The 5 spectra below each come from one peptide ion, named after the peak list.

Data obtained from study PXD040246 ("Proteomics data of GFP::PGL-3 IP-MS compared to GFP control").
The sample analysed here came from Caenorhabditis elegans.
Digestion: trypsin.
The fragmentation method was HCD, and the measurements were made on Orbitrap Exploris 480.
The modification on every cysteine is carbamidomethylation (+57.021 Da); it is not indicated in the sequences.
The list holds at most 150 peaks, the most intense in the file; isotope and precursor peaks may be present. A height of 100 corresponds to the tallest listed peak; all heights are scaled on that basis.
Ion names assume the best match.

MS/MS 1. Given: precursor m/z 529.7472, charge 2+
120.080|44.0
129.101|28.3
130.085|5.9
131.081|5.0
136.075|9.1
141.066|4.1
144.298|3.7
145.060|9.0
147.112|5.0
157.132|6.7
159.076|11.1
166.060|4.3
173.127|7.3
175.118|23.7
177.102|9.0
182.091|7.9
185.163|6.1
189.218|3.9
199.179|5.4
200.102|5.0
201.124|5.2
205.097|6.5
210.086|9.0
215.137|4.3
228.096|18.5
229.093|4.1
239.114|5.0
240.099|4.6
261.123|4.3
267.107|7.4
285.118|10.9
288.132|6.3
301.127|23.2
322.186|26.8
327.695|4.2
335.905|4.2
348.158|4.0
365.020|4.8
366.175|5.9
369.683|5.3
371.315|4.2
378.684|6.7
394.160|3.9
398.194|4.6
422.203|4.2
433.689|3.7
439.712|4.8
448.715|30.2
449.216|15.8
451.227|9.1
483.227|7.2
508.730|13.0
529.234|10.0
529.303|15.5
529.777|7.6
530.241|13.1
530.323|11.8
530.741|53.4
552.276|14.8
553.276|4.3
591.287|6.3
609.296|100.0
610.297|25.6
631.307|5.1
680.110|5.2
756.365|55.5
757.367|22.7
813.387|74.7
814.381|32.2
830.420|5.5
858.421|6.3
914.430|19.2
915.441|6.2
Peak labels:
175.118	y1
322.186	y2
451.227	y3
552.276	y4
609.296	y5
756.365	y6
378.684	y6²⁺
813.387	y7
914.430	y8
145.060	b2
591.287	y5-H2O
369.683	y6-H2O²⁺
398.194	y7-H2O²⁺
448.715	y8-H2O²⁺
228.096	b3-H2O
285.118	b4-H2O
131.081	TG-CO internal
141.066	TG-H2O internal
159.076	TG internal
177.102	GF-CO internal
205.097	GF internal
120.080	imm F
449.216	y8-H2O²⁺ M+1
553.276	y4 M+1
610.297	y5 M+1
757.367	y6 M+1
Putative peptide: GSTGFGTEFR [high, 99%]
Elemental formula: C46H67N13O16 | Calculated mass: 1057.4829 Da | Residues whose order the peaks leave open: G1-S2

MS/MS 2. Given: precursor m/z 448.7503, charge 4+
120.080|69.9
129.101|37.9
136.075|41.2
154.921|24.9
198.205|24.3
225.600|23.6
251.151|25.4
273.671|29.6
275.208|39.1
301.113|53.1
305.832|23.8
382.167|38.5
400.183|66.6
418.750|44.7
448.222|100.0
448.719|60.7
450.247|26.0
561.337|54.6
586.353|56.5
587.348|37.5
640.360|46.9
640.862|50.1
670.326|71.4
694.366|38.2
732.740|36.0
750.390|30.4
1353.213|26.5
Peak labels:
275.208	y2
586.353	y5
418.750	y7²⁺
640.360	y11²⁺
301.113	b3
400.183	b4
129.101	y1-H2O
382.167	b4-H2O
750.390	b14-H2O²⁺
640.862	y11²⁺ M+1
Putative peptide: QGDVLGCLIHLPVDKK [fairly high, 90%]
Elemental formula: C79H134N22O23S | Calculated mass: 1790.9713 Da | Residues whose order the peaks leave open: Q1-D3, G6-I9, H10-L11, P12-D14

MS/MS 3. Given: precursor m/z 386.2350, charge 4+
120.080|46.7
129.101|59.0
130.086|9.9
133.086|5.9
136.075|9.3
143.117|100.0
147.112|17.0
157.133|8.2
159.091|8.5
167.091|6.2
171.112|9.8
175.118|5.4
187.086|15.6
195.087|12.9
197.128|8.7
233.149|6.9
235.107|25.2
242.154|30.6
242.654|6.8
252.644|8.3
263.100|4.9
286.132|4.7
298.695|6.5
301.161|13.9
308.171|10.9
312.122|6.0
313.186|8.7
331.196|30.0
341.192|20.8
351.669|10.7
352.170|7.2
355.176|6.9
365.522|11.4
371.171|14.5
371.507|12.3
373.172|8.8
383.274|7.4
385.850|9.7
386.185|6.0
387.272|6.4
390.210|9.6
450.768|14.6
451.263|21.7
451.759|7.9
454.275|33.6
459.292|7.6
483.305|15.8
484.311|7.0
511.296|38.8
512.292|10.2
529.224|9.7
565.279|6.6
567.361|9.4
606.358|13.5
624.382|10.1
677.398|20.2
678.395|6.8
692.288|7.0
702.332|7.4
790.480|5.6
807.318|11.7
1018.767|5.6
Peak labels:
147.112	y1
331.196	y3
459.292	y4
606.358	y5
677.398	y6
790.480	y7
301.161	b3
511.296	b5
624.382	b6
129.101	y1-H2O
130.086	y1-NH3
313.186	y3-H2O
450.768	y8-H2O²⁺
451.263	y8-NH3²⁺
483.305	a5
341.192	SRP internal
454.275	SRPI internal
120.080	imm F
484.311	a5 M+1
Putative peptide: GSRPIIQIAFKPSK [high, 99%]
Elemental formula: C71H120N20O18 | Calculated mass: 1540.9089 Da | Residues whose order the peaks leave open: G1-R3, P4-I5, P12-S13

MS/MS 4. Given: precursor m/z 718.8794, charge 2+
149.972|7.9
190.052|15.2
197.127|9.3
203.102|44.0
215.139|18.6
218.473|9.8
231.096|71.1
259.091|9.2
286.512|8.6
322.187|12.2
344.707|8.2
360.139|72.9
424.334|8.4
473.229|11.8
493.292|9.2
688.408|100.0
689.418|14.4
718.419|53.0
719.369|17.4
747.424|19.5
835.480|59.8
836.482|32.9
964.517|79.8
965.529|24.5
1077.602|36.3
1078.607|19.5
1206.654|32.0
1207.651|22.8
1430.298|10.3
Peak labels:
322.187	y2
688.408	y6
344.707	y6²⁺
835.480	y7
964.517	y8
1077.602	y9
1206.654	y10
231.096	b2
360.139	b3
473.229	b4
203.102	a2
197.127	PV internal
259.091	EE internal
689.418	y6 M+1
836.482	y7 M+1
965.529	y8 M+1
1078.607	y9 M+1
1207.651	y10 M+1
Putative peptide: TEEIEFPVGIFR [fairly high, 90%]
Elemental formula: C67H101N15O20 | Calculated mass: 1435.7347 Da | Residues whose order the peaks leave open: T1-E2, P7-I10, F11-R12

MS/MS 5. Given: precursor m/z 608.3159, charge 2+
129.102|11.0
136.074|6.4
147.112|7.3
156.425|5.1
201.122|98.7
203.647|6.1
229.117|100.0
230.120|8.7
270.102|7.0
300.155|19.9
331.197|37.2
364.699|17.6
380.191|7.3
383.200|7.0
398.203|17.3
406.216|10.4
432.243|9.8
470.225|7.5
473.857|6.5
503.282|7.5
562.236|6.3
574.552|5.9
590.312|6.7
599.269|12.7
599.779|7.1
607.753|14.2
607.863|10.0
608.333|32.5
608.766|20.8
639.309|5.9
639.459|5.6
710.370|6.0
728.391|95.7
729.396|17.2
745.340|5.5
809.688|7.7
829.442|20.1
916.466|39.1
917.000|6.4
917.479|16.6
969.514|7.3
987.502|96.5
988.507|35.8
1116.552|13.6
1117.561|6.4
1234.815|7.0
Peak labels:
147.112	y1
331.197	y3
432.243	y4
503.282	y5
728.391	y7
364.699	y7²⁺
829.442	y8
916.466	y9
987.502	y10
1116.552	y11
229.117	b2
300.155	b3
129.102	y1-H2O
406.216	y8-H2O²⁺
470.225	b5-H2O
201.122	a2
398.203	TPQA internal
230.120	b2 M+1
729.396	y7 M+1
988.507	y10 M+1
1117.561	y11 M+1
Putative peptide: VEASTPQATPSK [high, 99%]
Elemental formula: C51H86N14O20 | Calculated mass: 1214.6143 Da | Residues whose order the peaks leave open: P6-Q7, P10-S11